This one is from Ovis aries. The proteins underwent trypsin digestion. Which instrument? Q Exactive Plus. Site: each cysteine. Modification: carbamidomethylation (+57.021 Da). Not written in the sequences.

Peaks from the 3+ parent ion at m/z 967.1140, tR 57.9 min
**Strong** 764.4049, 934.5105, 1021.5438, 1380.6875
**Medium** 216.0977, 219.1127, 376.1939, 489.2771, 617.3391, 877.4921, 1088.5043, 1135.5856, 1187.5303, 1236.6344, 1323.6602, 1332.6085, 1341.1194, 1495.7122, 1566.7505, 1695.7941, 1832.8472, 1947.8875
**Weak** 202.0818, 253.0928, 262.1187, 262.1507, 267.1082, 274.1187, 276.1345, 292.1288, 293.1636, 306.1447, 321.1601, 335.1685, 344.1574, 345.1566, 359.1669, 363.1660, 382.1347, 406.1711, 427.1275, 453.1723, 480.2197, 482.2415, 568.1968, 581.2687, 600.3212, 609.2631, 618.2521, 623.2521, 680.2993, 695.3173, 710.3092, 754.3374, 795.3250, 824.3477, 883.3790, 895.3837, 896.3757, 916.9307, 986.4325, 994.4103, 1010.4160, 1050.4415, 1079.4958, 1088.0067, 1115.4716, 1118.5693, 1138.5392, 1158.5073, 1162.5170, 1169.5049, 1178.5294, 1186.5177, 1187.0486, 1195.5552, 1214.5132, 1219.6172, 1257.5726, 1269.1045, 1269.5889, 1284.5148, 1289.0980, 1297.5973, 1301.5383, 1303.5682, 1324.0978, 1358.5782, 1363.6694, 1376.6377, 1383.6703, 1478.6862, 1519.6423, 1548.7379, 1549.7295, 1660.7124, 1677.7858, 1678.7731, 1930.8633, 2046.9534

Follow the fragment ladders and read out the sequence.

For precursor m/z 967.1140 and charge 3+: neutral mass 2898.320 Da.

y ladder from the C-terminus, baseline water + proton = 19.018:
y2 262.1507: +243.1329 = a gap consistent with D + K, or R + S
y3 376.1939: +114.0432 = N
y4 489.2771: +113.0832 = L/I
y5 617.3391: +128.0620 = Q
y6 764.4049: +147.0658 = F
y7 877.4921: +113.0872 = L/I
y8 934.5105: +57.0184 = G
y9 1021.5438: +87.0333 = S
y10 1135.5856: +114.0418 = N
y11 1236.6344: +101.0488 = T
y12 1323.6602: +87.0258 = S
y13 1380.6875: +57.0273 = G
y14 1495.7122: +115.0247 = D
y15 1566.7505: +71.0383 = A
y16 1695.7941: +129.0436 = E
y17 1832.8472: +137.0531 = H
y18 1947.8875: +115.0403 = D
y19 2046.9534: +99.0659 = V
From the final y ion to the whole peptide (MH+): 852.37 = a gap (residues unknown)

The b series is read from the N-terminus and starts from a proton (1.007):
b2 219.1127: +218.1054 = a gap consistent with A + F
b3 306.1447: +87.0320 = S
b4 363.1660: +57.0213 = G
b? 1519.6423: +1156.4763 = a gap (residues unknown)

Between the cleavages of b 363.1660 and y 2046.9534, by the precursor mass: 490.22 = a gap (residues unknown)

Reading, N- to C-terminus: {218.1054}SG{490.22}VDHEADGSTNSGLFQLN{243.1329} (unresolved stretches are given as masses). L = Leu or Ile.

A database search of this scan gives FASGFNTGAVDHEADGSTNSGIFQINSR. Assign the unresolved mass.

FA weighs 218.106, for the gap of 218.1054.
FNTGA weighs 490.218, for the gap of 490.22.
SR weighs 243.133, for the gap of 243.1329.
Peptide mass: 2898.317 Da (calculated).

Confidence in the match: 0.99
Interpreted peaks: internal NS at 202.0818, internal NT at 216.0977, b2 at 219.1127, internal DH at 253.0928, internal FN at 262.1187, y2 at 262.1507, internal HE at 267.1082, internal SGF-H2O at 274.1187, internal FQ at 276.1345, internal SGF at 292.1288, b3 at 306.1447, a4 at 335.1685, internal NTGA at 344.1574, b4-H2O at 345.1566, y3-NH3 at 359.1669, b4 at 363.1660, y3 at 376.1939, internal DHE at 382.1347, internal SGFN at 406.1711, internal DHEA at 453.1723, y4 at 489.2771, y5 at 617.3391, y6 at 764.4049, y7 at 877.4921, y17++ at 916.9307, y8 at 934.5105, y9 at 1021.5438, y21-NH3++ at 1079.4958, y21++ at 1088.0067, y21++ isotope at 1088.5043, y10-NH3 at 1118.5693, y10 at 1135.5856, y22++ at 1138.5392, b12-H2O at 1186.5177, y23-NH3++ at 1187.0486, b12-H2O isotope at 1187.5303, y23++ at 1195.5552, y11-NH3 at 1219.6172, y11 at 1236.6344, y25++ at 1297.5973, y12 at 1323.6602, y26-NH3++ at 1332.6085, y26++ at 1341.1194, y13-NH3 at 1363.6694, y27++ at 1376.6377, y13 at 1380.6875, y14-NH3 at 1478.6862, y14 at 1495.7122, b15 at 1519.6423, y15-H2O at 1548.7379, y15-NH3 at 1549.7295, y15 at 1566.7505, y16-H2O at 1677.7858, y16-NH3 at 1678.7731, y16 at 1695.7941, y17 at 1832.8472, y18-NH3 at 1930.8633, y18 at 1947.8875, y19 at 2046.9534